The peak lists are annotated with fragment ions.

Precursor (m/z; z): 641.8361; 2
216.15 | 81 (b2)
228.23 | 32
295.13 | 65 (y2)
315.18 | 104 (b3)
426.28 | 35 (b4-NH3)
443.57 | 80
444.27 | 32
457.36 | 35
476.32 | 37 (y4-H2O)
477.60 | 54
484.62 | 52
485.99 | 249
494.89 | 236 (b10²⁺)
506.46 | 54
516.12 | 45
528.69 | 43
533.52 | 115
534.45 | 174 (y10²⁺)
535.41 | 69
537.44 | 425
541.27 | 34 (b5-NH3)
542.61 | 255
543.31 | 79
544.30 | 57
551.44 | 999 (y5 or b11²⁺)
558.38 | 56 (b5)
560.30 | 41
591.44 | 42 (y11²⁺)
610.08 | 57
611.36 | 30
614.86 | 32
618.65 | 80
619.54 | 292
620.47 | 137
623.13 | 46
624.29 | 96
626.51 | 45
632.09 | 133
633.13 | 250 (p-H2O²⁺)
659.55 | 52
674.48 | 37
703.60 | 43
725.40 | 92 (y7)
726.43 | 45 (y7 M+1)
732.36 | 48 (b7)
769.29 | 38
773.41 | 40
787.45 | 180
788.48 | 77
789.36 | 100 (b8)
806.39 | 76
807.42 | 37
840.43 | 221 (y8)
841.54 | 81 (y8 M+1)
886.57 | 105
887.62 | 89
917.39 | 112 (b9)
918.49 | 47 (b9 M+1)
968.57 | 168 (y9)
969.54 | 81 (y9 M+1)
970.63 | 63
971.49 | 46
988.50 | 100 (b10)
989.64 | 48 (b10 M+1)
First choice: TNVKDSSGKALY - firm
PTMs: none
Calculated monoisotopic mass: 1281.6565 Da
Bond coverage: 9 of 11

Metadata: The protein sample was treated with trypsin for digestion. Peptides were fragmented with CID and the spectra were recorded on LTQ Orbitrap Elite. MS2 resolution: low (0.5 m/z tolerance).